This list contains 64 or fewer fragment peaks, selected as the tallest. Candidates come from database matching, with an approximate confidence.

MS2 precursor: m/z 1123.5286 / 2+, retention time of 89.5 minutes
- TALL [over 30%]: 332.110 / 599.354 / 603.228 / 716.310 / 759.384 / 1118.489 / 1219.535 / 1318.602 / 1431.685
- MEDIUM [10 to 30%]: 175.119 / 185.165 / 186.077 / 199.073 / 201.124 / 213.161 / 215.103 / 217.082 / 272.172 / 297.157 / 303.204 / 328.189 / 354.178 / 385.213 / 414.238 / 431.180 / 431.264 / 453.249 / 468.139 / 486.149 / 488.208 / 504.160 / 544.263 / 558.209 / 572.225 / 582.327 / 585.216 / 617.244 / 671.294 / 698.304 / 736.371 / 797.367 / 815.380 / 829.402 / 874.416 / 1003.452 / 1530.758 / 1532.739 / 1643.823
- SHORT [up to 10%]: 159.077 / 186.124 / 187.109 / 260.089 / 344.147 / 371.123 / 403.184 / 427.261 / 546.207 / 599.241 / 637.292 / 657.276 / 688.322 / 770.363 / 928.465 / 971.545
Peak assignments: internal-VI-CO (185.17) | internal-DV-CO (187.11) | internal-SE-H2O (199.07) | internal-VT (201.12) | internal-VI (213.16) | internal-DV (215.10) | internal-SE (217.08) | b3 (260.09) | internal-PAQ (297.16) | y3 (303.20) | internal-DVI (328.19) | internal-DSE (332.11) | internal-EDV (344.15) | internal-PAQG (354.18) | b4-H2O (371.12) | y4-NH3 (414.24) | internal-DVIV (427.26) | internal-SEDV (431.18) | y4 (431.26) | internal-PAQGV (453.25) | b5-H2O (486.15) | b5 (504.16) | y6-NH3 (582.33) | b6-H2O (585.22) | y6 (599.35) | b6 (603.23) | a7 (688.32) | b7-H2O (698.30) | b7 (716.31) | y8 (759.38) | b8-H2O (797.37) | b8 (815.38) | y9 (874.42) | b9 (928.47) | y10 (1003.45) | y11 (1118.49) | y12 (1219.54) | y13 (1318.60) | y14 (1431.69) | y15 (1530.76) | y16 (1643.82)
Call: GDSEDVIVLVTDEDGCPAQGVK
Match confidence: confident, 99%
Theoretical neutral mass: 2245.0420 Da
Matched intensity: 79%
Bond coverage: 14 of 21

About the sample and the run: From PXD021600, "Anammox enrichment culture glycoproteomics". Species listed for the study: Candidatus Kuenenia stuttgartensis and Candidatus Brocadia sapporoensis. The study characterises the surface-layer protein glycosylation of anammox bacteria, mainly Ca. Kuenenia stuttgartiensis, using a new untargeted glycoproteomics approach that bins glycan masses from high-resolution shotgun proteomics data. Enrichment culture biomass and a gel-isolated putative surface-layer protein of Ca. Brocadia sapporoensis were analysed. The sample was digested using trypsin. Measured on Q Exactive (HCD).